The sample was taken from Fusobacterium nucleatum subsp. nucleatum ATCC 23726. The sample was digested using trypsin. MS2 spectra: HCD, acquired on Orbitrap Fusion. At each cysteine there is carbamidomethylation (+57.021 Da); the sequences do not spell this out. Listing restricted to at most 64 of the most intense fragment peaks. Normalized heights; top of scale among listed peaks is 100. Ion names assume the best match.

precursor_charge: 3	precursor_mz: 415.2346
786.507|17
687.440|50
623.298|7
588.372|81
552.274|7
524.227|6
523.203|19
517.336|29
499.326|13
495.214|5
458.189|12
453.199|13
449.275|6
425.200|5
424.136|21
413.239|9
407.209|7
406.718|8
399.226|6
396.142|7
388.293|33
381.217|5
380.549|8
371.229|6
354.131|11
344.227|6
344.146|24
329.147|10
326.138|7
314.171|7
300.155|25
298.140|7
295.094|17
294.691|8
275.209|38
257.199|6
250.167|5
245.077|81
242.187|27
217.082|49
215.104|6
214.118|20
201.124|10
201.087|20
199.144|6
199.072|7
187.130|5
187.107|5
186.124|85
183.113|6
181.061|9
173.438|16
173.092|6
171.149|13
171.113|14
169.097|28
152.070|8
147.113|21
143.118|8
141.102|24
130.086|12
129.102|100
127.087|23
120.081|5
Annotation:
y1 +K: 147.113
y2 +K: 275.209
y3 +L: 388.293
y4 +E: 517.336
y5 +A: 588.372
y5++: 294.691
y6 +V: 687.440
y6++: 344.227
y7 +V: 786.507
b2 +NV: 214.118
b3 +D: 329.147
b4 +E: 458.189
y1-H2O: 129.102
y1-NH3: 130.086
y2-H2O: 257.199
y4-H2O: 499.326
y4-H2O++: 250.167
y8-H2O++: 449.275
a2: 186.124
int. VAE: 300.155
int. AEL: 314.171
int. VDE-H2O: 326.138
int. VDE: 344.146
int. ELK: 371.229
int. EVVA: 399.226
int. VAEL: 413.239
Candidates: {"NVDEVVAELKK": "99%"}
Precursor mass error: +0.0 ppm
Matched intensity: 54%
Protein match: Carbamoyl phosphate synthase small chain (carA, Q8RG87)
Protein positions: 137-147
Neutral mass: 1242.682 Da
Order taken from the database: N1-V2